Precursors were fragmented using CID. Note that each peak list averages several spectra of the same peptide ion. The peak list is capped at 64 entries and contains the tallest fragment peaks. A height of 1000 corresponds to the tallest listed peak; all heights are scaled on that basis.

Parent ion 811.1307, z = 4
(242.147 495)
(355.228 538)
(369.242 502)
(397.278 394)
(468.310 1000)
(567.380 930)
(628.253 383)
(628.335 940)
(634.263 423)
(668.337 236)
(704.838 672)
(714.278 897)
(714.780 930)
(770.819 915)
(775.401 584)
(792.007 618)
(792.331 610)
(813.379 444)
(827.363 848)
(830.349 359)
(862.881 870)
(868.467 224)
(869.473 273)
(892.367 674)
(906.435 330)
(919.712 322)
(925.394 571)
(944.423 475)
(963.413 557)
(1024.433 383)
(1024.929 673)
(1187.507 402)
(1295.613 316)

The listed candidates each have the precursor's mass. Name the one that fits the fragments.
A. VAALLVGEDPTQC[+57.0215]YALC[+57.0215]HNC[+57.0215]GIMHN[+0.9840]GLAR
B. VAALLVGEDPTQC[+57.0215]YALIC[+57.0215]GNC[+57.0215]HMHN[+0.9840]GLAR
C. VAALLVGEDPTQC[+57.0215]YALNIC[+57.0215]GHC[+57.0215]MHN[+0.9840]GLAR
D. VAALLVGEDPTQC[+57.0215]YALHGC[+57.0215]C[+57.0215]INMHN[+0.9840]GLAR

Which one? B, VAALLVGEDPTQC[+57.0215]YALIC[+57.0215]GNC[+57.0215]HMHN[+0.9840]GLAR.

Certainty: firm, 98%
Interpreted peaks: {"668.337": "y6", "634.263": "y11(2+)", "714.278": "y12(2+)", "770.819": "y13(2+)", "827.363": "y14(2+)", "862.881": "y15(2+)", "944.423": "y16(2+)", "1024.433": "y17(2+)", "1187.507": "y20(2+)", "792.007": "y20(3+)", "830.349": "y21(3+)", "892.367": "y23(3+)", "925.394": "y24(3+)", "242.147": "b3", "355.228": "b4", "468.310": "b5", "567.380": "b6", "868.467": "b9", "369.242": "internal AALL", "397.278": "internal ALLV", "714.780": "y12(2+) isotope", "792.331": "y20(3+) isotope", "1024.929": "y17(2+) isotope"}